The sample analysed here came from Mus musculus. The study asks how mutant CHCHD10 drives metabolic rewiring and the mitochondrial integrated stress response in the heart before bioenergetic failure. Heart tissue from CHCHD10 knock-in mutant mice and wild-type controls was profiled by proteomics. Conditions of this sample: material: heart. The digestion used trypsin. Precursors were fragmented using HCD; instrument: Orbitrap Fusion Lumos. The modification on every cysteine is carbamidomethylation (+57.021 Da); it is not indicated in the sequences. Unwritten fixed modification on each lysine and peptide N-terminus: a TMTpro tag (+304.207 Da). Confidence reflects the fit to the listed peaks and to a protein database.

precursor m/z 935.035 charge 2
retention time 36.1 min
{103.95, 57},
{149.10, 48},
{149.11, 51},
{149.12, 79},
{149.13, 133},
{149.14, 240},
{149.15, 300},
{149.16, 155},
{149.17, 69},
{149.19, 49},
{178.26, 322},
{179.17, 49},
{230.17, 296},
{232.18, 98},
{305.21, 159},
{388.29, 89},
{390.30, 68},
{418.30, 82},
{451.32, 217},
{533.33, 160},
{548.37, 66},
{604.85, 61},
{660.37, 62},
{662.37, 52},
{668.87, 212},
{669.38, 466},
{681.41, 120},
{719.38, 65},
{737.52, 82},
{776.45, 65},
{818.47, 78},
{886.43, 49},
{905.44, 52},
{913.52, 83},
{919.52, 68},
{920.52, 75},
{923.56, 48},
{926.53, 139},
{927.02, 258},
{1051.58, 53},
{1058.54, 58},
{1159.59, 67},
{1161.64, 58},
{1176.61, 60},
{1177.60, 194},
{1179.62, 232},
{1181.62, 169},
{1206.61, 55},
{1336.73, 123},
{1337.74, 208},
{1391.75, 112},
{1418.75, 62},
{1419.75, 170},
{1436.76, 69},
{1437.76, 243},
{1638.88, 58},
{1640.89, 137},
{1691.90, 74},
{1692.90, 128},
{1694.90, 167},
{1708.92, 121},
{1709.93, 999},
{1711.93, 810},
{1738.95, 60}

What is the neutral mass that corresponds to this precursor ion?
Result 1868.055 Da; calc: (m/z − 1.00728) × 2.

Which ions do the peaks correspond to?
305.21 [cleaved tag]; 390.30 [a1]; 418.30 [b1]; 451.32 [y1]; 533.33 [b2]; 662.37 [b3]; 668.87 [y9²⁺]; 681.41 [y3]; 818.47 [b4]; 926.53 [prec-NH3²⁺]; 1051.58 [y7]; 1058.54 [b7-NH3]; 1336.73 [y9]; 1418.75 [b10]

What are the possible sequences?
LDEREAGITEK
Probability: 98%

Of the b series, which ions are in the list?
b1, b2, b3, b4 and b10.

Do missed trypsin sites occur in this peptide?
Missed cleavage count: 1; located after R4.